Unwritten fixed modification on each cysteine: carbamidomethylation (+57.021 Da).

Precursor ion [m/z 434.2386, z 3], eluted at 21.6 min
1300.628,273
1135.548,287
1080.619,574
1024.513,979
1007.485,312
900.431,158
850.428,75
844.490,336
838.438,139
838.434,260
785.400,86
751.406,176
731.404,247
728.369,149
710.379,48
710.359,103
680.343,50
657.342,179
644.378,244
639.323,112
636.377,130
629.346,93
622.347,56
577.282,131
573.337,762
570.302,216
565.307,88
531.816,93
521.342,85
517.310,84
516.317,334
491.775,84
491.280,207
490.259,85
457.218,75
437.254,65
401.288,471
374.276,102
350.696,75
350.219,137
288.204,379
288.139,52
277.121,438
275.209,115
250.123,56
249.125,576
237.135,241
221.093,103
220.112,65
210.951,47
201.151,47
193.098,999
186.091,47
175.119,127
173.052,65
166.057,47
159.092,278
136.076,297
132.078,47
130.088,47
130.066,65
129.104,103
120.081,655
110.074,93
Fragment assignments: y1 at 175.119 | y2 at 288.204 | y3 at 401.288 | y3²⁺ at 201.151 | y4 at 516.317 | y5 at 573.337 | y6 at 644.378 | y7 at 731.404 | y8 at 844.490 | y9²⁺ at 491.280 | y10 at 1080.619 | y11²⁺ at 622.347 | b2 at 221.093 | b4 at 457.218 | b5 at 570.302 | b6 at 657.342 | b7 at 728.369 | b8 at 785.400 | b9 at 900.431 | y10-H2O²⁺ at 531.816 | b4-H2O²⁺ at 220.112 | b6-H2O at 639.323 | b7-H2O at 710.359 | a2 at 193.098 | a6 at 629.346 | internal-VH at 237.135 | internal-VHL at 350.219 | internal-VHLS at 437.254 | Imm-H at 110.074 | Imm-Y at 136.076
Assignment: GYVHLSAGDLLR
ID confidence: 0.99
Chemical formula: C58H93N17O17
Error: +0.3 ppm
Bond coverage: 11 of 11
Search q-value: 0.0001
Order not shown by the fragments: none
Looks chimeric with: FEWSDDFVKK (3+, m/z 434.21): y2 at 275.209 | b2 at 277.121 | y3 at 374.276 | y4 at 521.342 | y5 at 636.377 | y6 at 751.406 | y7 at 838.434 | y8 at 1024.513

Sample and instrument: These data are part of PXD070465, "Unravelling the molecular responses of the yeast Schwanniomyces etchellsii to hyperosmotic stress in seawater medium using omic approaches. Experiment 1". Recorded for this sample: organism: Schwanniomyces etchellsii; strain: CECT 11406; material: yeast cells. Proteins were digested with trypsin. Analysis was carried out on TripleTOF 6600+.